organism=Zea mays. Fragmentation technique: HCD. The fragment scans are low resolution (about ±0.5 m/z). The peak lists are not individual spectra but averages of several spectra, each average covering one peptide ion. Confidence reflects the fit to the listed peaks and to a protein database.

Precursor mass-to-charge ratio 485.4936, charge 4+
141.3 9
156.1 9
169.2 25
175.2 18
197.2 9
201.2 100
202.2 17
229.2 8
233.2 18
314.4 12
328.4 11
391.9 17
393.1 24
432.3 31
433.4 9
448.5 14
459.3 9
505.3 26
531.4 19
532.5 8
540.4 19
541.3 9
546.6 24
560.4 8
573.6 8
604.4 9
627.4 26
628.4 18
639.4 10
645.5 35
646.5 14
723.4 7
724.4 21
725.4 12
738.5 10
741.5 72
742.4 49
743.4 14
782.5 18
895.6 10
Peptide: M[Oxidation]ISSM[Oxidation]HEPVLHNVSIGR, 99%
Molecular formula: C81H135N25O26S2; Calculated mass: 1937.9452 Da; Share of listed intensity explained: 34%; Order not fixed by the main ion series: M1-I2, S3-E7, P8-V9, S14-G16
Marked peaks: y(1) (175.2); a(2) (233.2); y(7)++ (391.9); y(4) (432.3); y(4) M+1 (433.4); y(8)++ (448.5); y(5) (531.4); y(5) M+1 (532.5); y(10)++ (546.6); y(15)+++ (560.4); y(6)-H2O (627.4); y(6) (645.5); y(6) M+1 (646.5); y(7) (782.5); y(8) (895.6)